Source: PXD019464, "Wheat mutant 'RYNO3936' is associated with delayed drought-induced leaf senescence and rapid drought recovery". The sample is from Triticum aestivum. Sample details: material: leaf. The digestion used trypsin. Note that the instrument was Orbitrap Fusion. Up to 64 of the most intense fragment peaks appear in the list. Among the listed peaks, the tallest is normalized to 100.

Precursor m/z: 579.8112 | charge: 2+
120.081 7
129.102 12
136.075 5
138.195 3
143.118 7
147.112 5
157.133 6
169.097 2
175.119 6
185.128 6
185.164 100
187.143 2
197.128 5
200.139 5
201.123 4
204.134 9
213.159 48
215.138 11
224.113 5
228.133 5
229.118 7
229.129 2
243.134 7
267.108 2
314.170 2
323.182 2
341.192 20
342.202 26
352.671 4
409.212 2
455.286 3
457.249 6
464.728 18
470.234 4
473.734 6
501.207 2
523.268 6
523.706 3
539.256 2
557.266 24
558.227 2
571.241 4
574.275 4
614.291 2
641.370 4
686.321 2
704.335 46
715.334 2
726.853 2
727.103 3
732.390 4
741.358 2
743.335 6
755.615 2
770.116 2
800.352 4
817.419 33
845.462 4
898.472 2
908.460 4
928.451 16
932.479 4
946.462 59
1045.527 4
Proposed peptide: LVELFSEHGK, probability 99%
Modified residues: none
Chemical formula: C53H83N13O16
Error: -0.2 ppm
Bond coverage: 9 of 9
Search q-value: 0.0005
Matched peaks:
120.081 7 imm. F
129.102 12 y1-H2O
136.075 5 unknown
138.195 3 unknown
143.118 7 unknown
147.112 5 y1
157.133 6 unknown
169.097 2 unknown
175.119 6 unknown
185.128 6 unknown
185.164 100 a2
187.143 2 unknown
197.128 5 unknown
200.139 5 unknown
201.123 4 int VE-CO
204.134 9 y2
213.159 48 b2
215.138 11 int EL-CO
224.113 5 unknown
228.133 5 unknown
229.118 7 int VE
229.129 2 unknown
243.134 7 int EL
267.108 2 int EH
314.170 2 unknown
323.182 2 y3-H2O
341.192 20 y3
342.202 26 b3
352.671 4 y6(2+)
409.212 2 y7(2+)
455.286 3 b4
457.249 6 unknown
464.728 18 y8-H2O(2+)
470.234 4 y4
473.734 6 y8(2+)
501.207 2 int FSEH
523.268 6 y9(2+)
523.706 3 unknown
539.256 2 y5-H2O
557.266 24 y5
558.227 2 unknown
571.241 4 unknown
574.275 4 unknown
614.291 2 unknown
641.370 4 unknown
686.321 2 y6-H2O
704.335 46 y6
715.334 2 unknown
726.853 2 unknown
727.103 3 unknown
732.390 4 unknown
741.358 2 unknown
743.335 6 unknown
755.615 2 unknown
770.116 2 unknown
800.352 4 unknown
817.419 33 y7
845.462 4 unknown
898.472 2 unknown
908.460 4 unknown
928.451 16 y8-H2O
932.479 4 unknown
946.462 59 y8
1045.527 4 y9